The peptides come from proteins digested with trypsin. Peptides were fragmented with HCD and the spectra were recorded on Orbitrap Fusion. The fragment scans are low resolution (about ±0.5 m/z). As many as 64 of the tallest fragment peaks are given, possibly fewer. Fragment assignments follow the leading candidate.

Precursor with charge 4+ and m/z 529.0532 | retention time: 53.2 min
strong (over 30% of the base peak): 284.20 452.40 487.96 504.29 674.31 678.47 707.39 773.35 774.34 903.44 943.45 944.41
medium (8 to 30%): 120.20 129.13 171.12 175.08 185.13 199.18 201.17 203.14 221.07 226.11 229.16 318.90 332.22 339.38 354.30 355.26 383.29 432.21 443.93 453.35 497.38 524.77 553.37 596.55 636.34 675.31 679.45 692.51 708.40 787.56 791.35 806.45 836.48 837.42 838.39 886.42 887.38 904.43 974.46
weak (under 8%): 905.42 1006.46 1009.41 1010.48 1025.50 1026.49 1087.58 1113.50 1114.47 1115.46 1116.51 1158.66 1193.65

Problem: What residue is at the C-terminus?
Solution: Residue: arginine (R).

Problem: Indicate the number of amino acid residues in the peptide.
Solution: The peptide is 19 residues long.

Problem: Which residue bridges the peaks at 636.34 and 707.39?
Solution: gap=71.05; residue=alanine (A); residue mass=71.04

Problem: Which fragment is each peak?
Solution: 120.20 [imm F], 175.08 [y1], 226.11 [b2-NH3], 284.20 [b5 2+], 318.90 [y5 2+], 354.30 [y6 2+], 432.21 [y3], 452.40 [y8 2+ or b4-H2O], 487.96 [y9 2+], 524.77 [parent-H2O 4+], 636.34 [y5], 707.39 [y6], 708.40 [y6 M+1], 791.35 [b7-NH3], 806.45 [y7], 886.42 [y16 2+ or y8-NH3], 903.44 [y8], 904.43 [y8 M+1], 974.46 [y9], 1009.41 [b9-NH3], 1010.48 [b9-NH3 M+1], 1026.49 [b9], 1087.58 [y10], 1158.66 [y11]

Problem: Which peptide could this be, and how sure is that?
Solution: QNVKPQLFALAPVAGFKER
ID confidence: secure
Alternative assignments: nothing close

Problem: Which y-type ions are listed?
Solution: y1, y3, y5, y6, y7, y8, y9, y10 and y11.

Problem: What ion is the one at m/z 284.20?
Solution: That peak, m/z 284.20, is b5 2+: the first 5 residues (QNVKP), charge 2+.

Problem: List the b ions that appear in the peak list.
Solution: b5 and b9.

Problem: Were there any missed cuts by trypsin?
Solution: The count is 1, after K17.